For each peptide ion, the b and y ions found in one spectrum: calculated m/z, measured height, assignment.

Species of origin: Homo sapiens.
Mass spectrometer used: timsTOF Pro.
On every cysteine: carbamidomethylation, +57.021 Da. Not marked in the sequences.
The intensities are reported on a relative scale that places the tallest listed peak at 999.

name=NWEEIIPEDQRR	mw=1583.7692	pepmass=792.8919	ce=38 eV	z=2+
MZ;Rel. Int.;annotation
301.130;521;b2
331.220;680;y2
430.172;666;b3
459.279;999;y3
559.215;702;b4
574.306;80;y4
672.299;644;b5
703.348;290;y5
785.383;80;b6
800.401;456;y6
913.485;210;y7
1155.612;80;y9

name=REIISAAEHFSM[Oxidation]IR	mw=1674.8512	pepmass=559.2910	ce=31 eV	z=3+
MZ;Rel. Int.;annotation
286.151;348;b2
288.203;269;y2
399.235;330;b3
403.703;539;y6^2
435.238;226;y3
468.224;248;y7^2
503.742;387;y8^2
504.267;469;b9^2
512.319;156;b4
522.270;374;y4
539.261;321;y9^2
577.801;287;b10^2
599.351;334;b5
621.317;313;b11^2
639.319;300;y11^2
669.339;109;y5
670.388;408;b6
694.835;126;b12^2
695.861;230;y12^2
741.425;725;b7
751.377;43;b13^2
806.398;182;y6
870.468;999;b8
935.440;165;y7
1006.477;217;y8
1007.527;113;b9
1164.547;48;y10

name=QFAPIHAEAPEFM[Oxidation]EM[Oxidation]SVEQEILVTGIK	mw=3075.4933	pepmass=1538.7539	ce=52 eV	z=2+
MZ;Rel. Int.;annotation
418.266;252;y4
517.334;547;y5
630.419;810;y6
694.367;673;b6
765.404;305;b7
894.447;620;b8
965.484;315;b9
1191.579;137;b11
1485.683;999;b13

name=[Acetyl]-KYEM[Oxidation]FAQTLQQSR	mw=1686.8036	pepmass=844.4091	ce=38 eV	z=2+
MZ;Rel. Int.;annotation
262.151;683;y2
334.176;316;b2
390.210;367;y3
463.219;645;b3
518.268;822;y4
610.254;405;b4
631.352;771;y5
732.400;936;y6
757.323;999;b5
828.360;771;b6
860.458;658;y7
931.496;582;y8
956.418;291;b7
1078.564;329;y9
1170.550;139;b9
1225.599;367;y10
1354.642;417;y11
1517.705;253;y12

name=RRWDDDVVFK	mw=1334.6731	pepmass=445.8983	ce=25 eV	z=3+
MZ;Rel. Int.;annotation
294.181;438;y2
307.662;578;b4^2
365.175;759;b5^2
419.203;949;y7^2
422.688;908;b6^2
472.223;999;b7^2
499.289;339;b3
521.757;710;b8^2
595.291;289;b9^2
607.345;190;y5
844.370;83;b6
1042.506;256;b8

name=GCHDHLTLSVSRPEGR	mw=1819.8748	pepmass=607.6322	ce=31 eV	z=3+
MZ;Rel. Int.;annotation
232.140;246;y2
355.118;272;b3
360.648;172;b6^2
361.183;221;y3
444.238;230;y8^2
458.236;165;y4
467.714;305;b8^2
470.145;169;b4
500.780;350;y9^2
511.230;175;b9^2
551.304;328;y10^2
604.280;136;b11^2
607.204;285;b5
607.846;999;y11^2
676.376;688;y12^2
682.330;208;b12^2
701.369;136;y6
720.288;195;b6
733.889;357;y13^2
795.378;188;b14^2
800.437;140;y7
802.419;305;y14^2
821.336;146;b7
887.469;97;y8
934.420;88;b8
1101.601;201;y10
1120.520;71;b10

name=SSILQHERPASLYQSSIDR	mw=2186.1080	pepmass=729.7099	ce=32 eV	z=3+
MZ;Rel. Int.;annotation
288.155;596;b3
401.239;779;b4
476.254;861;b8^2
529.298;697;b5
560.299;495;b10^2
577.294;513;y5
603.815;586;b11^2
660.357;385;b12^2
696.865;541;y12^2
705.353;550;y6
741.889;449;b13^2
761.386;367;y13^2
805.918;999;b14^2
829.916;532;y14^2
868.416;302;y7
893.945;541;y15^2
950.487;559;y16^2
951.501;348;b8
1007.005;238;b18^2
1007.029;330;y17^2

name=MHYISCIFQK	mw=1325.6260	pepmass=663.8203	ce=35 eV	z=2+
MZ;Rel. Int.;annotation
269.107;389;b2
422.240;536;y3
432.170;999;b3
535.324;715;y4
545.254;463;b4
782.387;810;y6
895.471;421;y7
905.401;631;b7
1058.534;505;y8

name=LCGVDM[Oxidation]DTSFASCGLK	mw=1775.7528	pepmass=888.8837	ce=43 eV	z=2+
MZ;Rel. Int.;annotation
274.122;407;b2
331.143;999;b3
430.212;530;b4
782.387;900;y7
869.419;826;y8
1232.529;518;y11
1446.624;321;y13
1630.655;136;b15

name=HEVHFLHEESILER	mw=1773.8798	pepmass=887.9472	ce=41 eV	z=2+
MZ;Rel. Int.;annotation
267.109;635;b2
366.177;999;b3
417.246;567;y3
503.236;719;b4
617.362;364;y5
650.305;483;b5
763.389;576;b6
875.447;93;y7
1012.506;626;y8
1125.590;220;y9
1272.658;330;y10
1508.786;102;y12

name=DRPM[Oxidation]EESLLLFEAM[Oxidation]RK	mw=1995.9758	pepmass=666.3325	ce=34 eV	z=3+
MZ;Rel. Int.;annotation
387.658;416;b6^2
399.202;525;y6^2
431.174;583;b7^2
450.249;299;y3
455.744;591;y7^2
512.286;211;y8^2
516.224;262;b4
521.286;576;y4
544.258;642;b9^2
568.828;350;y9^2
600.800;445;b10^2
645.266;474;b5
650.329;999;y5
674.334;357;b11^2
774.309;379;b6
797.397;430;y6
861.341;496;b7
910.482;554;y7
974.425;365;b8
1023.566;321;y8
1087.509;343;b9
1200.593;328;b10
1223.682;190;y10

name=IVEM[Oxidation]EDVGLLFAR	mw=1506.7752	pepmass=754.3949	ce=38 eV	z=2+
MZ;Rel. Int.;annotation
213.160;197;b2
246.156;189;y2
342.202;378;b3
393.224;444;y3
489.238;399;b4
506.309;111;y4
618.280;160;b5
619.393;337;y5
676.414;999;y6
733.307;41;b6
775.482;169;y7
889.397;243;b8
890.509;45;y8
1002.481;292;b9
1019.552;160;y9
1166.587;86;y10
1295.630;164;y11